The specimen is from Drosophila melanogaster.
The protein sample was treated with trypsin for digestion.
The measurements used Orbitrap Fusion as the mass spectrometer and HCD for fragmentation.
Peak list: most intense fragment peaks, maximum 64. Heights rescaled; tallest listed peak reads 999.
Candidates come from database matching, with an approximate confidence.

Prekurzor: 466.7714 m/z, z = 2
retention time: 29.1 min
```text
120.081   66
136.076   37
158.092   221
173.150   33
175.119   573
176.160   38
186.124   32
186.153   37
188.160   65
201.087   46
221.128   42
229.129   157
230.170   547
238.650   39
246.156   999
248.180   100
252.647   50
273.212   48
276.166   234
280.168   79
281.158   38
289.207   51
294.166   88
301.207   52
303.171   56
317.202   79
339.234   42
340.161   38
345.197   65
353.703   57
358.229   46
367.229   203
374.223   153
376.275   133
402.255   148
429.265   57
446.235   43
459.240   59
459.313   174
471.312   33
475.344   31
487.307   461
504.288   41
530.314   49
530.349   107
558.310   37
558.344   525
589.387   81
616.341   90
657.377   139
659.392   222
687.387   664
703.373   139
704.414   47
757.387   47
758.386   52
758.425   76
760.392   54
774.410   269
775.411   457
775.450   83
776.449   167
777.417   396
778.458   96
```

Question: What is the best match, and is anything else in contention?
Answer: (tmt)-SGLAEAR (0.95)

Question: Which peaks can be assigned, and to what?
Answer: y1-NH3 at 158.092, y1 at 175.119, int(AE) at 201.087, y2-NH3 at 229.129, intact tag at 230.170, y2 at 246.156, a1 at 289.207, b1 at 317.202, b2 at 374.223, y4 at 446.235, a3 at 459.313, b3 at 487.307, a4 at 530.349, b4 at 558.344, y6 at 616.341, a5 at 659.392, b5 at 687.387, b6 at 758.425

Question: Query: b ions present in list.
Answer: b1, b2, b3, b4, b5 and b6.